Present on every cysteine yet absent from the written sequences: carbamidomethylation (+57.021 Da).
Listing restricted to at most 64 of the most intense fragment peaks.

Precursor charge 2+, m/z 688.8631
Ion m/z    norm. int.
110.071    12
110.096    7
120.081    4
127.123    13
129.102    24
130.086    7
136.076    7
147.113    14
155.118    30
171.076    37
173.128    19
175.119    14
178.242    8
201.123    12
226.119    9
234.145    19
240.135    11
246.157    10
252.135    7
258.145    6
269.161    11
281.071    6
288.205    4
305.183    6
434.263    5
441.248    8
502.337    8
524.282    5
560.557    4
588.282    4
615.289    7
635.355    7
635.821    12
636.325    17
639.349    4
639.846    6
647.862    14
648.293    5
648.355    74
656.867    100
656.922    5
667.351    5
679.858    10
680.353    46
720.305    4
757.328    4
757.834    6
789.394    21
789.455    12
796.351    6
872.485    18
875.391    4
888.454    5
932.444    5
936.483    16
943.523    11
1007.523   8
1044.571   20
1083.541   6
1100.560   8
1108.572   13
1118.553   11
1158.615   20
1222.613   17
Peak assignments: y1 +R at 175.119; y2 +L at 288.205; y4 +IT at 502.337; y7 +TGE at 789.455; y8 +M(+15.99) at 936.483; y9 +A at 1007.523; y10 +T at 1108.572; y11 +N at 1222.613; b1 +(+26.02)-K at 155.118; b2 +N at 269.161; b4 +TA at 441.248; b5 +M(+15.99) at 588.282; b8 +TGE at 875.391; y8-CH4SO at 872.485; y9-CH4SO at 943.523; y10-CH4SO at 1044.571; y11-CH4SO at 1158.615; b2-NH3 at 252.135; b5-CH4SO at 524.282; a1 at 127.123; precursor-CH4SO++ at 656.867; precursor-H2O++ at 679.858; precursor-NH3++ at 680.353
Peptide call: (+26.02)-KNTAM(+15.99)TGEITLR
P(correct): 90%
Modified residues: an acetaldehyde adduct on the N-terminus and oxidation on M5 | Theoretical neutral mass: 1375.7130 Da | Species: Prevotella intermedia | Observed mass: 1375.712 Da | Order not shown by the fragments: T6-E8, I9-T10

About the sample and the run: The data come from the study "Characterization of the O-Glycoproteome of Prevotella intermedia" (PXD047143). Source species: Prevotella intermedia ATCC 25611 = DSM 20706. Experimental condition: strain: ATCC 25611. The protease used was trypsin. These are HCD spectra acquired on Orbitrap Fusion Lumos.